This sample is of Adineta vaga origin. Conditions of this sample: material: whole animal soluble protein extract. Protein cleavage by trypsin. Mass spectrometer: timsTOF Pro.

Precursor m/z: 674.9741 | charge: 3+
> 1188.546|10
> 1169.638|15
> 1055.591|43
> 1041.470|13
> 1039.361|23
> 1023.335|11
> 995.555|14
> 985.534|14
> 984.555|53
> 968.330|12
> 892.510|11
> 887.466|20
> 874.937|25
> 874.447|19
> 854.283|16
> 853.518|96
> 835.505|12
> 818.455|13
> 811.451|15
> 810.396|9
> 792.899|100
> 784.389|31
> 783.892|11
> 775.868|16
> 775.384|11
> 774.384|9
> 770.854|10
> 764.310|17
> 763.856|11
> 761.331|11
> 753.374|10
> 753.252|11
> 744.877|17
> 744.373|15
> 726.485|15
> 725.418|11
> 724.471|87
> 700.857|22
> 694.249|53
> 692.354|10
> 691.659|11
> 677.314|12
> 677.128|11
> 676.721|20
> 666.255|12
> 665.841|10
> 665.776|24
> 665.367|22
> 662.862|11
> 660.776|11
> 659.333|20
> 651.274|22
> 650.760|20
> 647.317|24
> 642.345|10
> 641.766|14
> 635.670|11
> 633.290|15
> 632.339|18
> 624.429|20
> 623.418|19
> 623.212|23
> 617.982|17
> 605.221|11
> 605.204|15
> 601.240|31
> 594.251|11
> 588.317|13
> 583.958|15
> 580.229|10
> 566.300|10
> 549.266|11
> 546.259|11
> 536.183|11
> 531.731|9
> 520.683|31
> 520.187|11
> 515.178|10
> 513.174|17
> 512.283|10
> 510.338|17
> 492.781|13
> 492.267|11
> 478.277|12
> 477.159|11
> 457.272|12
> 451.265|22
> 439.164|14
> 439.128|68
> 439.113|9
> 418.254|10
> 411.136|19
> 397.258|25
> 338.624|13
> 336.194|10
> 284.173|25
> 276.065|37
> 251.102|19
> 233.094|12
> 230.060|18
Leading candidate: C(cam)DYPSAC(cam)NAMETLLIHK, probability 0.99
PTMs: carbamidomethylation on C1 and carbamidomethylation on C7; Monoisotopic mass: 2021.9009 Da; Matched intensity: 49%; Backbone bonds with an ion: 14 of 16; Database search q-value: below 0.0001
Matched peaks:
276.065	b2
284.173	y2
397.258	y3
411.136	a3
418.254	y7-H2O++
439.128	b3
477.159	internal-C(cam)NAM
492.781	y8++
510.338	y4
536.183	b4
601.240	internal-PSAC(cam)NA
605.204	b5-H2O
623.212	b5
623.418	y5
666.255	a6
694.249	b6
700.857	y12++
724.471	y6
744.373	y13++
744.877	y13++ M+1
783.892	y14-H2O++
784.389	y14-NH3++
792.899	y14++
835.505	y7-H2O
853.518	y7
854.283	b7
968.330	b8
984.555	y8
1039.361	b9
1055.591	y9
1169.638	y10